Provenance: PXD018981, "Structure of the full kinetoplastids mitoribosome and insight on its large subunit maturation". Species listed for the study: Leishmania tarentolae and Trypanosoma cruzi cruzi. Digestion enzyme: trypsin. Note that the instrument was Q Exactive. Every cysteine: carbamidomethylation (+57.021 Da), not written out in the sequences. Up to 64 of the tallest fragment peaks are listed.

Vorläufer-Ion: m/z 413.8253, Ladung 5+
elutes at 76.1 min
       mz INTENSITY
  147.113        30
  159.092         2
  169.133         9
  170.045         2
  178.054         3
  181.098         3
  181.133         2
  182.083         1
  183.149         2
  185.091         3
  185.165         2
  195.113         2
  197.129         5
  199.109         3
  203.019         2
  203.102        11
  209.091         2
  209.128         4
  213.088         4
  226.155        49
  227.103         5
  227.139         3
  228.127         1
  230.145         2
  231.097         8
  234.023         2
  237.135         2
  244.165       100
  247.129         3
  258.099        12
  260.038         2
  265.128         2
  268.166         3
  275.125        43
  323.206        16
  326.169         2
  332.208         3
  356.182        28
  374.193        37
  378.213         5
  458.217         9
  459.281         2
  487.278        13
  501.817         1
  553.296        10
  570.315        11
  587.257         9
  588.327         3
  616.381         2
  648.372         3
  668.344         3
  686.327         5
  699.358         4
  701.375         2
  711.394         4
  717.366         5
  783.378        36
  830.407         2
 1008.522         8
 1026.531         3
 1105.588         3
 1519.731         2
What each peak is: 147.113 y1, 159.092 imm(W), 169.133 PV-CO internal, 185.091 DP-CO internal, 195.113 PP internal, 197.129 PV internal, 199.109 EP-CO internal, 203.102 TE-CO internal, 209.091 EP-H2O internal, 213.088 DP internal, 226.155 y2-H2O, 227.103 EP internal, 227.139 y2-NH3, 231.097 TE internal, 237.135 HV internal, 244.165 y2, 247.129 a2, 275.125 b2, 323.206 PPK internal, 326.169 PVE internal, 356.182 b3-H2O, 374.193 b3, 458.217 WRD internal, 459.281 a4, 487.278 b4, 570.315 b5-H2O, 587.257 EWRD internal, 588.327 b5, 648.372 PPKPVE internal, 699.358 b6-H2O, 701.375 y5, 717.366 b6, 783.378 PVEWRD internal, 830.407 y6, 1008.522 y8-H2O, 1026.531 y8
Peptide: HHVLTEPPKPVEWRDPK - 0.99
Modified residues: none; Elemental formula: C95H145N27O25; Precursor error: -0.2 ppm; Explained intensity: 85%; Backbone bonds with an ion: 10 of 16; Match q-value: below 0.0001; Protein match: Chromosome passenger complex (CPC) protein INCENP N terminal (LtaPh_3539500, A0A640KUY9); Location: 26-42; Organism: Leishmania tarentolae